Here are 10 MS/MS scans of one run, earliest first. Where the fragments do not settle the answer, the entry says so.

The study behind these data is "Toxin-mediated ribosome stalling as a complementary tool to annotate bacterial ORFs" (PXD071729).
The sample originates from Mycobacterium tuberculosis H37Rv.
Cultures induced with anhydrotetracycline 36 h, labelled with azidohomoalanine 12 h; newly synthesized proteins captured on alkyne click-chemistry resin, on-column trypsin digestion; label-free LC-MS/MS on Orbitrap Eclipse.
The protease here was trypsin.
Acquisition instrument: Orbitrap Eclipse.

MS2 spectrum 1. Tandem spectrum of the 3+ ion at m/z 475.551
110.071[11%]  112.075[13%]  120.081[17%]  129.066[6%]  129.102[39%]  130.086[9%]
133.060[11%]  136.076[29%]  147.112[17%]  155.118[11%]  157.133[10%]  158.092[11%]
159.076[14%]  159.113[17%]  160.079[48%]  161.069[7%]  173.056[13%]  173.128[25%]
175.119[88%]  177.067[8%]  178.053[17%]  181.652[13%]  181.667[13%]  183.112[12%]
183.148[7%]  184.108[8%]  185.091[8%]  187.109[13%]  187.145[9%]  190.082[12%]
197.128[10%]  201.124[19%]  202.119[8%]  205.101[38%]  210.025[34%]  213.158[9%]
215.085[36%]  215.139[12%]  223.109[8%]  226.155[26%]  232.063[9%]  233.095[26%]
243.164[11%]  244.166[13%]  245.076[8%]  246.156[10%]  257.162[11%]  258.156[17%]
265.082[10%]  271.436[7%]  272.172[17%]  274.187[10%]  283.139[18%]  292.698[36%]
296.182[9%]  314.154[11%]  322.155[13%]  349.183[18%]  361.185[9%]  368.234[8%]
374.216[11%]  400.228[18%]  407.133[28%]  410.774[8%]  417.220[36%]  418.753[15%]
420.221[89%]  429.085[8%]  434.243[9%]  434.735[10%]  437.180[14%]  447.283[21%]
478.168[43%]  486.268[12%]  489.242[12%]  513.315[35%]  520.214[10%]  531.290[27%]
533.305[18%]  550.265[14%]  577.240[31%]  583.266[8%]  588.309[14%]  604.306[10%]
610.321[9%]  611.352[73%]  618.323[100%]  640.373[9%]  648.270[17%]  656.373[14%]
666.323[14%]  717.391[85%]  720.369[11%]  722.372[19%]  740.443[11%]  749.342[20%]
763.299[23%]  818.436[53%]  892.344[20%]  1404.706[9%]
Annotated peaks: 175.119 is y(1) | 349.183 is y(3) | 420.221 is y(4) | 533.305 is y(5) | 173.056 is b(2) | 407.133 is b(4) | 478.168 is b(5) | 577.240 is b(6) | 648.270 is b(7) | 763.299 is b(8) | 892.344 is b(9) | 158.092 is y(1)-NH3 | 110.071 is immonium H
Possible sequences:
1. DGHD(-18.01)AVADEIASSR, probability 0.70
2. D(-18.01)GHDAVADEIASSR, probability 0.15
The peaks do not settle the modification site.

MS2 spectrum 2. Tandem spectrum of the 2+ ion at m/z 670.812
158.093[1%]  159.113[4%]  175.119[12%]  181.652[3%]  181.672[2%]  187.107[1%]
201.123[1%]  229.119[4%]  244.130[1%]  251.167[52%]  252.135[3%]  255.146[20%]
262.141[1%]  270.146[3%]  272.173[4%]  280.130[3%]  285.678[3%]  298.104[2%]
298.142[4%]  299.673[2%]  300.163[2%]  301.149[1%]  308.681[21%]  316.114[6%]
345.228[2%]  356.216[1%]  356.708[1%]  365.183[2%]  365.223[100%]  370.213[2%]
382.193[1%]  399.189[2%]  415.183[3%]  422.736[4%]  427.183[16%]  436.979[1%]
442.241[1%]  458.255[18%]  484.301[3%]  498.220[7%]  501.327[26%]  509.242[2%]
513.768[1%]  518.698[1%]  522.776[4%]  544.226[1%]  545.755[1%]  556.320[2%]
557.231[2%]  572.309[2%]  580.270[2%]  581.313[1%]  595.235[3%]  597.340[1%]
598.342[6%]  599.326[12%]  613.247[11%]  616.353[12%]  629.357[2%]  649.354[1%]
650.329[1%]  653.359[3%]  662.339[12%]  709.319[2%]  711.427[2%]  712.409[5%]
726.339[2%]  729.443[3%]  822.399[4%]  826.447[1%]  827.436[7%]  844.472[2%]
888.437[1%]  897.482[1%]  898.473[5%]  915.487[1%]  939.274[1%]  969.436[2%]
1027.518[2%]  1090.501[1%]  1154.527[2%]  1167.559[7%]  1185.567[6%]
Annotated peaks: 262.141 is y(2) | 509.242 is y(4) | 580.270 is y(5) | 709.319 is y(6) | 822.399 is y(7) | 969.436 is y(8) | 1154.527 is y(10) | 187.107 is b(2) | 301.149 is b(3) | 244.130 is y(2)-H2O | 159.113 is a(2)
Possible sequences:
1. SVNAM(+15.99)LEAGW(+3.99)DK, probability 0.35
2. something unlisted, probability 0.65

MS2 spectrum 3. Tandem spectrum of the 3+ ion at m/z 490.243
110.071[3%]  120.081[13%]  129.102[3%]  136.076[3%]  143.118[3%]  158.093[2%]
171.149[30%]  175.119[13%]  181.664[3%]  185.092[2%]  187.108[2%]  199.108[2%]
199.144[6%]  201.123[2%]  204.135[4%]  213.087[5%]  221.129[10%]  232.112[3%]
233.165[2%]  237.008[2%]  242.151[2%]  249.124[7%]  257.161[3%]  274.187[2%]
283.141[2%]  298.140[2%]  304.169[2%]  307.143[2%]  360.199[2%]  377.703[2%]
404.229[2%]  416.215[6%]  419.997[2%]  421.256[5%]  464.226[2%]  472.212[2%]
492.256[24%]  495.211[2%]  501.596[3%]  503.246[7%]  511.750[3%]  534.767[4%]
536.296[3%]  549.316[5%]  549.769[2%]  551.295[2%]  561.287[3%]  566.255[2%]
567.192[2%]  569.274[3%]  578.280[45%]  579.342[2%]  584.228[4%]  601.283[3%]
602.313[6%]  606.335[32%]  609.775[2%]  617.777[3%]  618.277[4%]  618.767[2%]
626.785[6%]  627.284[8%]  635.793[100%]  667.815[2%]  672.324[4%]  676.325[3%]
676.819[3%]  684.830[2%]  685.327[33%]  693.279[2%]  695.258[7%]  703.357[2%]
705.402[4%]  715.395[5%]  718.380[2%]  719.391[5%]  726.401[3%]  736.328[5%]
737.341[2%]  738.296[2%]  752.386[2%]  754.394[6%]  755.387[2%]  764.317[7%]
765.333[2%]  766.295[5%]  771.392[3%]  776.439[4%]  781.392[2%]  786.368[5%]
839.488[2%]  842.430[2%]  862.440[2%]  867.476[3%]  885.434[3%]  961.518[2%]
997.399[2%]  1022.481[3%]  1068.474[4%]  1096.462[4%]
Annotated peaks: 175.119 is y(1) | 274.187 is y(2) | 421.256 is y(3) | 549.316 is y(5) | 606.335 is y(6) | 705.402 is y(7) | 776.439 is y(8) | 961.518 is y(10) | 549.769 is y(11)²⁺ | 578.280 is y(12)²⁺ | 635.793 is y(13)²⁺ | 685.327 is y(14)²⁺ | 199.144 is b(2) | 693.279 is b(7) | 764.317 is b(8) | 158.093 is y(1)-NH3 | 257.161 is y(2)-NH3 | 404.229 is y(3)-NH3 | 569.274 is y(12)-H2O²⁺ | 626.785 is y(13)-H2O²⁺ | 627.284 is y(13)-NH3²⁺ | 676.325 is y(14)-H2O²⁺ | 676.819 is y(14)-NH3²⁺ | 171.149 is a(2) | 736.328 is a(8) | 120.081 is immonium F
Possible sequences:
1. VVDGDGQAVGGAFVR, carrying a sodium ion in place of a proton (+21.982 Da) at an undetermined site, probability 0.90

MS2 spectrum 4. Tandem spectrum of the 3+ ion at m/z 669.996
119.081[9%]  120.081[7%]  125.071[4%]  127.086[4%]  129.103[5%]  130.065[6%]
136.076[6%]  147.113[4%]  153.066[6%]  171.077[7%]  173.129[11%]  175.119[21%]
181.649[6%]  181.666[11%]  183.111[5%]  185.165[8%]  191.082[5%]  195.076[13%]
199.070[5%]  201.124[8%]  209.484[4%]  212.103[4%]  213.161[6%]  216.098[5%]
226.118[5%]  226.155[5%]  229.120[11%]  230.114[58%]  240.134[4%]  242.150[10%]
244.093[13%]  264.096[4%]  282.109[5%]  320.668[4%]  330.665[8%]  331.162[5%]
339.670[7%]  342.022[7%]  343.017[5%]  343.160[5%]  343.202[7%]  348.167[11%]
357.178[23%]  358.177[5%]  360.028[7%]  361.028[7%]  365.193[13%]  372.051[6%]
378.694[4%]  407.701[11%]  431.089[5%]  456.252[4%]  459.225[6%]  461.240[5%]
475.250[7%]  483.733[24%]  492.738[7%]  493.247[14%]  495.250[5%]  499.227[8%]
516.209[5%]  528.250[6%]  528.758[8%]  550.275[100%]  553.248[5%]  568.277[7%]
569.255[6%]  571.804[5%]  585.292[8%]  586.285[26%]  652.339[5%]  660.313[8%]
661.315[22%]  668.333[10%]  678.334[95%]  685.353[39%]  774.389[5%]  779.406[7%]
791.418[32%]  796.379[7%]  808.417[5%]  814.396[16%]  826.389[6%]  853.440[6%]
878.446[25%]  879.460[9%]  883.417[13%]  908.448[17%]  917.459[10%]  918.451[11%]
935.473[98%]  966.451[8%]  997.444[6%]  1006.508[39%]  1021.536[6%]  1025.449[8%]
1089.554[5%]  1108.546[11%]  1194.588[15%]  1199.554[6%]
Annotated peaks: 175.119 is y(1) | 365.193 is y(2) | 550.275 is y(4) | 678.334 is y(5) | 339.670 is y(5)²⁺ | 791.418 is y(6) | 878.446 is y(7) | 935.473 is y(8) | 1006.508 is y(9) | 1194.588 is y(11) | 230.114 is b(2) | 343.202 is b(3) | 586.285 is b(5) | 685.353 is b(6) | 814.396 is b(7) | 348.167 is y(2)-NH3 | 774.389 is y(6)-NH3 | 917.459 is y(8)-H2O | 918.451 is y(8)-NH3 | 495.250 is y(9)-NH3²⁺ | 1089.554 is y(10)-H2O | 212.103 is b(2)-H2O | 568.277 is b(5)-H2O | 569.255 is b(5)-NH3 | 796.379 is b(7)-H2O | 883.417 is b(8)-H2O | 1199.554 is b(12)-H2O | 173.129 is SL-CO internal | 201.124 is SL internal | 216.098 is AGS internal | 229.120 is ID internal | 242.150 is QI internal | 244.093 is DQ internal | 343.160 is DQV internal | 357.178 is QID internal
Possible sequences:
1. TQIDQVESTAGSLQGQW(+3.99)R, probability 0.90

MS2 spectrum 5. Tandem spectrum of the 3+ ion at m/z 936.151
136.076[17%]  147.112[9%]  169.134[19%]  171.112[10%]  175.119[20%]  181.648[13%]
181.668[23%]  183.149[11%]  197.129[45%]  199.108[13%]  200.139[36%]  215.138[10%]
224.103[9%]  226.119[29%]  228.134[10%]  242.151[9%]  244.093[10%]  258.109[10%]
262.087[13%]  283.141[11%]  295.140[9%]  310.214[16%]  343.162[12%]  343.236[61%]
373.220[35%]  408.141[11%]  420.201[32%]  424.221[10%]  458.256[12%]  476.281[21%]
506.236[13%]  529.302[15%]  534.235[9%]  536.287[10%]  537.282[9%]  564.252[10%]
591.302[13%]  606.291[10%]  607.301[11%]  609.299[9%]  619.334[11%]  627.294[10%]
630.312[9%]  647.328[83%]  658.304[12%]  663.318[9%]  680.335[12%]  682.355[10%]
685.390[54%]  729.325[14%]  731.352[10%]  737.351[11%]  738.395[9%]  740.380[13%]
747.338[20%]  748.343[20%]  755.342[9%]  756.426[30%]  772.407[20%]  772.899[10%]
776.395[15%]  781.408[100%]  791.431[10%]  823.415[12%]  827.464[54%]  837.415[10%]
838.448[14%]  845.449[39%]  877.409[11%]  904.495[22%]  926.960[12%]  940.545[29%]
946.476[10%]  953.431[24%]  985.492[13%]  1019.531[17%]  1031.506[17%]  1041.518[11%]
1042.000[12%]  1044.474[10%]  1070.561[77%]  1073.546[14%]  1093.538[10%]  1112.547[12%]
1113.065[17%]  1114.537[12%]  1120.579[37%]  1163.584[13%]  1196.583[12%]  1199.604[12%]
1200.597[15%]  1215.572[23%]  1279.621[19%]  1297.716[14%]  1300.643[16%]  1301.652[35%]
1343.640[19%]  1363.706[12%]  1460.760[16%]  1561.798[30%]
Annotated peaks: 147.112 is y(1) | 343.236 is y(3) | 458.256 is y(4) | 529.302 is y(5) | 685.390 is y(7) | 756.426 is y(8) | 827.464 is y(9) | 940.545 is y(10) | 1297.716 is y(13) | 1460.760 is y(14) | 228.134 is b(2) | 606.291 is b(6) | 663.318 is b(7) | 776.395 is b(8) | 877.409 is b(17)²⁺ | 295.140 is b(6)-NH3²⁺ | 200.139 is a(2) | 226.119 is PAG internal | 343.162 is GVAD internal | 408.141 is YED internal | 136.076 is immonium Y
Possible sequences:
1. NLPAGH(+15.99)GLNAQTGVYEDLLAAGVADPVK, probability 0.50
2. NLP(+15.99)AGHGLNAQTGVYEDLLAAGVADPVK, probability 0.20
3. something unlisted, probability 0.30
The peaks do not settle the modification site.

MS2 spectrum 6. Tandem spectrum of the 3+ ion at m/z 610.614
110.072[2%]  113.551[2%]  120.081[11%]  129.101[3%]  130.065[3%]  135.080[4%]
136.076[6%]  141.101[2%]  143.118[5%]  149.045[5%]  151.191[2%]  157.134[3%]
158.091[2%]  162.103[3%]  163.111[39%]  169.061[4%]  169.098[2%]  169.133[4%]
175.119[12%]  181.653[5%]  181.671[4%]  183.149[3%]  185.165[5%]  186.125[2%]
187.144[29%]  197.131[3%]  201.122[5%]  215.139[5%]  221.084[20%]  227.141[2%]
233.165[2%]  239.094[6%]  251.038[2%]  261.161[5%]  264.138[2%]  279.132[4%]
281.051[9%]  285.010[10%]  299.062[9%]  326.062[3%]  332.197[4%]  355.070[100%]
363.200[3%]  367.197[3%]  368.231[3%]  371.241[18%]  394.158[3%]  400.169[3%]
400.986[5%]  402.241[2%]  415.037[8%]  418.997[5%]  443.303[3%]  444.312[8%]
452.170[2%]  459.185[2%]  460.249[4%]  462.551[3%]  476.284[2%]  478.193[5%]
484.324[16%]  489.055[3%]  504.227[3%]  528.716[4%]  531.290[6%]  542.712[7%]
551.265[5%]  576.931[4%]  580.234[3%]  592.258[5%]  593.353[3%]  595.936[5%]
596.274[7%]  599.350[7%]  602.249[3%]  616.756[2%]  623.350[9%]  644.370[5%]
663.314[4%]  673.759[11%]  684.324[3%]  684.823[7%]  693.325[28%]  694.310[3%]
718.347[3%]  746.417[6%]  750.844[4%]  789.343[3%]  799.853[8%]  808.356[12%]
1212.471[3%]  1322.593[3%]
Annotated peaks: 175.119 is y(1) | 371.241 is y(3) | 186.125 is y(3)²⁺ | 484.324 is y(4) | 599.350 is y(5) | 746.417 is y(6) | 693.325 is y(11)²⁺ | 750.844 is y(12)²⁺ | 808.356 is y(13)²⁺ | 576.931 is y(14)³⁺ | 215.139 is b(2) | 158.091 is y(1)-NH3 | 684.324 is y(11)-H2O²⁺ | 197.131 is b(2)-H2O | 187.144 is a(2) | 120.081 is immonium F
Possible sequences:
1. TLDDPFVEEFDLPVR + a calcium ion in place of two protons (+37.947 Da) (site open), probability 0.90

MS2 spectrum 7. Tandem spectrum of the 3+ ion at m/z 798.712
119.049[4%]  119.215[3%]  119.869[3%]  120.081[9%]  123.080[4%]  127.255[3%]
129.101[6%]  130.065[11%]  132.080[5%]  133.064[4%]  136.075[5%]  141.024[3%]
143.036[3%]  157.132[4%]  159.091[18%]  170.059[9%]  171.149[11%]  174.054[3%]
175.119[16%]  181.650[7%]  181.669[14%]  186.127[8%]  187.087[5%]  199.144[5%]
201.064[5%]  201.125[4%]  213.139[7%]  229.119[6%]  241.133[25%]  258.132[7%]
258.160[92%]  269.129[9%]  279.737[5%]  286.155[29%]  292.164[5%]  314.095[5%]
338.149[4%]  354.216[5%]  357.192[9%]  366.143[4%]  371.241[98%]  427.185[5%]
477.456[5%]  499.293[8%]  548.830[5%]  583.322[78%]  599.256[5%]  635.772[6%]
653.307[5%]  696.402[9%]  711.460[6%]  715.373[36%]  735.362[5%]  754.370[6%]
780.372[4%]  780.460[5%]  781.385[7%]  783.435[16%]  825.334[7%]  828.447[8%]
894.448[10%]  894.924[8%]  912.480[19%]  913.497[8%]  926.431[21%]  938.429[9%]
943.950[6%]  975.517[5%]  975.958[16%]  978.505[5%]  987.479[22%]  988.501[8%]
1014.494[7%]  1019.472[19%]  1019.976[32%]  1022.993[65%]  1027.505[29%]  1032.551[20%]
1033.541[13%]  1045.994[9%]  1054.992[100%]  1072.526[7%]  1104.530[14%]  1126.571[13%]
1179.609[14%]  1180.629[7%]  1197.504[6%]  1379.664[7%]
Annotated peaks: 175.119 is y(1) | 371.241 is y(3) | 583.322 is y(5) | 292.164 is y(5)²⁺ | 696.402 is y(6) | 783.435 is y(7) | 912.480 is y(8) | 1027.505 is y(9) | 1126.571 is y(10) | 926.431 is y(16)²⁺ | 975.958 is y(17)²⁺ | 1019.472 is y(18)²⁺ | 1054.992 is y(19)²⁺ | 1104.530 is y(20)²⁺ | 286.155 is b(2) | 357.192 is b(3) | 354.216 is y(3)-NH3 | 1179.609 is y(11)-H2O | 987.479 is y(18)-CH4SO²⁺ | 1022.993 is y(19)-CH4SO²⁺ | 1045.994 is y(19)-H2O²⁺ | 1072.526 is y(20)-CH4SO²⁺ | 258.160 is a(2) | 201.125 is SI internal | 159.091 is immonium W | 1019.976 is y(18)²⁺ 13C
Possible sequences:
1. WVASVEELM(+15.99)NAVDESIPDPVR, carrying a sodium ion in place of a proton (+21.982 Da) at an undetermined site, probability 0.90

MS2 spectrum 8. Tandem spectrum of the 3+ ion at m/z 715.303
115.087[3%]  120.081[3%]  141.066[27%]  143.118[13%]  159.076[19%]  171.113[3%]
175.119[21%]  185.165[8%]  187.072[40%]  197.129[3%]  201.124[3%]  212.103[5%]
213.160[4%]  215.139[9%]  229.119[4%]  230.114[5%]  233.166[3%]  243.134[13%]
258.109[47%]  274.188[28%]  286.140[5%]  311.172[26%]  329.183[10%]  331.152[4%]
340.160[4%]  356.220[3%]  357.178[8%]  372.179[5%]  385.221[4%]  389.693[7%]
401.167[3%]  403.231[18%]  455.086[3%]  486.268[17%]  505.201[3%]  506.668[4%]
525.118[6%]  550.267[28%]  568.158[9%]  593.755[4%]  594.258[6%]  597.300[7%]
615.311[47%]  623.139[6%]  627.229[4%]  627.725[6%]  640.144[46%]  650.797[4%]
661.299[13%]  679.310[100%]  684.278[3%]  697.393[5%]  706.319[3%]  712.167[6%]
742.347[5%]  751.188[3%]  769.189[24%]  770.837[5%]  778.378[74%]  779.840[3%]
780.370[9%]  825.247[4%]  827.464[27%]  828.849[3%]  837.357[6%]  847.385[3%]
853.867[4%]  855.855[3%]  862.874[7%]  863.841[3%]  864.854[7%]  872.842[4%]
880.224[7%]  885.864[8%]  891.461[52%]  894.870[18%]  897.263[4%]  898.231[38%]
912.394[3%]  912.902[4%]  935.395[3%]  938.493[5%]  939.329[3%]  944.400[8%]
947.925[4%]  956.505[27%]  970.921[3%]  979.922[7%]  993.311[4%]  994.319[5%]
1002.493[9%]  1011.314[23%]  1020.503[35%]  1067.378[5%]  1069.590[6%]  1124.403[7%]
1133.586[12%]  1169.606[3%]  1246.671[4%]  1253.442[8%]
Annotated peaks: 175.119 is y(1) | 274.188 is y(2) | 403.231 is y(3) | 550.267 is y(4) | 679.310 is y(5) | 340.160 is y(5)²⁺ | 778.378 is y(6) | 389.693 is y(6)²⁺ | 891.461 is y(7) | 1020.503 is y(8) | 1133.586 is y(9) | 1246.671 is y(10) | 187.072 is b(2) | 258.109 is b(3) | 357.178 is b(4) | 525.118 is b(5) | 640.144 is b(6) | 769.189 is b(7) | 898.231 is b(8) | 1011.314 is b(9) | 1124.403 is b(10) | 1253.442 is b(11) | 385.221 is y(3)-H2O | 486.268 is y(4)-CH4SO | 615.311 is y(5)-CH4SO | 661.299 is y(5)-H2O | 331.152 is y(5)-H2O²⁺ | 827.464 is y(7)-CH4SO | 956.505 is y(8)-CH4SO | 1002.493 is y(8)-H2O | 1069.590 is y(9)-CH4SO | 935.395 is y(15)-NH3²⁺ | 880.224 is b(8)-H2O | 993.311 is b(9)-H2O | 159.076 is a(2) | 230.114 is a(3) | 329.183 is a(4) | 143.118 is AV-CO internal | 171.113 is AV internal | 185.165 is LV-CO internal | 201.124 is VE-CO internal | 213.160 is LV internal | 215.139 is EL-CO internal | 229.119 is VE internal | 243.134 is EL internal | 286.140 is DAV internal | 356.220 is ELL internal | 372.179 is EEL internal | 505.201 is VEM(+15.99)E internal
Possible sequences:
1. ADAVDDEELLELVEM(+15.99)EVR, carrying an iron(III) ion in place of three protons (+52.911 Da) at an undetermined site, probability 0.90

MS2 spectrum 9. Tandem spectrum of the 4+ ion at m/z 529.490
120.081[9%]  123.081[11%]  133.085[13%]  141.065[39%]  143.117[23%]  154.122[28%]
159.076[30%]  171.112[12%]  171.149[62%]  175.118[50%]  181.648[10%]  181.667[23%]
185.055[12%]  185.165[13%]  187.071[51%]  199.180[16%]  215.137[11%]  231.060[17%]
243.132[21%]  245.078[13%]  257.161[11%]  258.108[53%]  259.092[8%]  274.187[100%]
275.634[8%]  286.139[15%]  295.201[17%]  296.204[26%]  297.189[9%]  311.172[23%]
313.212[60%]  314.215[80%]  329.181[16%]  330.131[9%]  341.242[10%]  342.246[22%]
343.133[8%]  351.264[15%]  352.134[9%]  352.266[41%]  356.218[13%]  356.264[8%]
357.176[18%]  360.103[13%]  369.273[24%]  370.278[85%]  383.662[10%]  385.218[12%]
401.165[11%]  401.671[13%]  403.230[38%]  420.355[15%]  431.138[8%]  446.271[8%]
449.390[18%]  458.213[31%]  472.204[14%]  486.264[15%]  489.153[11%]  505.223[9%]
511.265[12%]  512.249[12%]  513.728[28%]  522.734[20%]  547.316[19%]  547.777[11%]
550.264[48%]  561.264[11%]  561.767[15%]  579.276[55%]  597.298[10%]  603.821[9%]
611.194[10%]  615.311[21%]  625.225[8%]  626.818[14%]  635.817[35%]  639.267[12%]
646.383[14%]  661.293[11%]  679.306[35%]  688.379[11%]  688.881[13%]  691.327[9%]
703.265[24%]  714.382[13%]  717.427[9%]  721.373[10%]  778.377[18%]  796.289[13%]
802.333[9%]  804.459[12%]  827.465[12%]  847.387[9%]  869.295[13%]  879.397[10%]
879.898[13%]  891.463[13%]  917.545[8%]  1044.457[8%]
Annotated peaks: 175.118 is y(1) | 274.187 is y(2) | 403.230 is y(3) | 550.264 is y(4) | 275.634 is y(4)²⁺ | 703.265 is y(5) | 352.134 is y(5)²⁺ | 802.333 is y(6) | 401.671 is y(6)²⁺ | 458.213 is y(7)²⁺ | 1044.457 is y(8) | 522.734 is y(8)²⁺ | 579.276 is y(9)²⁺ | 635.817 is y(10)²⁺ | 187.071 is b(2) | 258.108 is b(3) | 357.176 is b(4) | 472.204 is b(5) | 257.161 is y(2)-NH3 | 385.218 is y(3)-H2O | 486.264 is y(4)-CH4SO | 639.267 is y(5)-CH4SO | 343.133 is y(5)-H2O²⁺ | 513.728 is y(8)-H2O²⁺ | 603.821 is y(10)-CH4SO²⁺ | 626.818 is y(10)-H2O²⁺ | 691.327 is y(11)-H2O²⁺ | 159.076 is a(2) | 329.181 is a(4) | 286.139 is DAV internal | 330.131 is VDD internal | 356.218 is ELL internal | 360.103 is DDE internal | 401.165 is DAVD internal
Possible sequences:
1. ADAVDDEELLELVEM(+15.99)EVR + an aluminium ion in place of three protons (+23.958 Da) (site open), probability 0.90

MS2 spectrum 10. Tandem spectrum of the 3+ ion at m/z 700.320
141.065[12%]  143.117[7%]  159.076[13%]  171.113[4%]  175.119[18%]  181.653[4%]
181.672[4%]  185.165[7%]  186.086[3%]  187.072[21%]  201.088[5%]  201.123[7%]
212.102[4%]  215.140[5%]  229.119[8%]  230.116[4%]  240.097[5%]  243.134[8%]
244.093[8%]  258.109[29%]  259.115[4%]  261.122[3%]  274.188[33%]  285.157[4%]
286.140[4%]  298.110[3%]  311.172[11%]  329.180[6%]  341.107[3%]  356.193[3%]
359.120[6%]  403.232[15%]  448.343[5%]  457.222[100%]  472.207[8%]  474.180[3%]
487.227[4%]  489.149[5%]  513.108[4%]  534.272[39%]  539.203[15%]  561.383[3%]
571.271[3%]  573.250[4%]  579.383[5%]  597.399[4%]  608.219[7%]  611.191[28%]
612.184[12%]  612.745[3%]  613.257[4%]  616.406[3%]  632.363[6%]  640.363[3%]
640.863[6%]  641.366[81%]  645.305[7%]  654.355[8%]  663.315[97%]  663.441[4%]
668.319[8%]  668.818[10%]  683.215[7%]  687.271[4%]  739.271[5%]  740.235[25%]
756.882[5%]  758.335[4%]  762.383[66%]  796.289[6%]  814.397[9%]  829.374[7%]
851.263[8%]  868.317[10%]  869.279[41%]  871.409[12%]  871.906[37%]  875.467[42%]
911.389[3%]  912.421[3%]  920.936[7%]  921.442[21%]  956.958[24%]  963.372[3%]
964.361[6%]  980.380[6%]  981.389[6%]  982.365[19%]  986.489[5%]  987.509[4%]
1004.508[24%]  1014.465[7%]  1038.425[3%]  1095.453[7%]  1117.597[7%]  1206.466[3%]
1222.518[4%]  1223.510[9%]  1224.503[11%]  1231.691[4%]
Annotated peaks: 175.119 is y(1) | 274.188 is y(2) | 403.232 is y(3) | 534.272 is y(4) | 663.315 is y(5) | 762.383 is y(6) | 875.467 is y(7) | 1004.508 is y(8) | 1117.597 is y(9) | 871.906 is y(14)²⁺ | 921.442 is y(15)²⁺ | 956.958 is y(16)²⁺ | 1014.465 is y(17)²⁺ | 187.072 is b(2) | 258.109 is b(3) | 472.207 is b(5) | 611.191 is b(6) | 740.235 is b(7) | 869.279 is b(8) | 982.365 is b(9) | 1095.453 is b(10) | 1224.503 is b(11) | 645.305 is y(5)-H2O | 986.489 is y(8)-H2O | 912.421 is y(15)-H2O²⁺ | 240.097 is b(3)-H2O | 851.263 is b(8)-H2O | 964.361 is b(9)-H2O | 1206.466 is b(11)-H2O | 159.076 is a(2) | 230.116 is a(3) | 143.117 is AV-CO internal | 171.113 is AV internal | 201.123 is VE-CO internal | 215.140 is EL-CO internal | 229.119 is VE internal | 243.134 is EL internal | 286.140 is DAV internal | 513.108 is DD(+23.96)EE internal
Possible sequences:
1. ADAVDDEELLELVEMEVR with an aluminium ion in place of three protons (+23.958 Da) (unlocalised), probability 0.90